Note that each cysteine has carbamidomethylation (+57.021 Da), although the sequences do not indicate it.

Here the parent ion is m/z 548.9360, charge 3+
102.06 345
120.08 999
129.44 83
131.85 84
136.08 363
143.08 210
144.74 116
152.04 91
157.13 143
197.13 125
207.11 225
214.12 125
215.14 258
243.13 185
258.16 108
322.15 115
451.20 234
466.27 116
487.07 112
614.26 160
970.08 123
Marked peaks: y2 +M(+15.99)R (322.15), y3 +E (451.20), y4 +Y (614.26), b2 +EL (243.13), y2-CH4SO (258.16), b5-H2O (466.27), a1 (102.06), a2 (215.14), int. AA (143.08), int. AAA (214.12), imm F (120.08), imm Y (136.08)
Call: ELVAAALESFYEM(+15.99)R
Confidence in the match: 90%
Not ruled out: none found
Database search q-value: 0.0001; Protein: MoxR family ATPase (H16_A1118, Q0KCL2); Protein's organism: Cupriavidus necator; Precursor neutral mass: 1643.786 Da; Residues the ladder does not order: E1-L2, V3-F10, M13-R14

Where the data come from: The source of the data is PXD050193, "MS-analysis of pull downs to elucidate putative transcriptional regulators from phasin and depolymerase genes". Species sampled: Cupriavidus necator H16. Conditions of this sample: strain: Re2058/pCB113 (derived from H16); material: promoter pull-down eluate from crude protein extract; medium: mineral salts medium with canola oil and urea; treatment: promoter DNA pull-down. Digestion protease: trypsin. Instrument for these spectra: Q Exactive HF. Fragments with a clear isotope pattern were recalculated as singly charged ions.